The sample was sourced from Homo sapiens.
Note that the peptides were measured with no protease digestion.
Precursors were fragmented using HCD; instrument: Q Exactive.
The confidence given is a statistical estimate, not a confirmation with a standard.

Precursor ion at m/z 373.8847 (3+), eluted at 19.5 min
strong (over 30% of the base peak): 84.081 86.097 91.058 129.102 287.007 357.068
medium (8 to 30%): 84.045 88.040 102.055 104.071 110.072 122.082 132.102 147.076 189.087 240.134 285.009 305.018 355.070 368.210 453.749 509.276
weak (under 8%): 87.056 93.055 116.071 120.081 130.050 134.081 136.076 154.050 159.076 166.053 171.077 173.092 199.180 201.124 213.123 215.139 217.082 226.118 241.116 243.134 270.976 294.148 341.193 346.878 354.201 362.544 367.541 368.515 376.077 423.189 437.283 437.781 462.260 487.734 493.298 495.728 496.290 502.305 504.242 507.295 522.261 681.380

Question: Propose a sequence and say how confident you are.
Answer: KEIVKVEKM[Oxidation] (prob. 95%)

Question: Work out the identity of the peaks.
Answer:
84.05 immonium E-H2O
84.08 immonium K-NH3
86.10 immonium L/I
102.06 immonium E
166.05 y1+
240.13 b2-H2O+
241.12 b2-NH3+
294.15 y2+
354.20 b3-NH3+
368.21 p-NH3+++
423.19 y3+
504.24 y4-H2O+
522.26 y4+

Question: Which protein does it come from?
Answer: von Willebrand factor A domain-containing protein 8 (VWA8, A3KMH1), residues 374 to 382.

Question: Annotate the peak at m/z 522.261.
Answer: The peak at m/z 522.261 is y4+: the last 4 residues (VEKM), charge 1+.

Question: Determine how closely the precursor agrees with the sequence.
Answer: From the calculated m/z, 373.8863, an error of -4.2 ppm follows.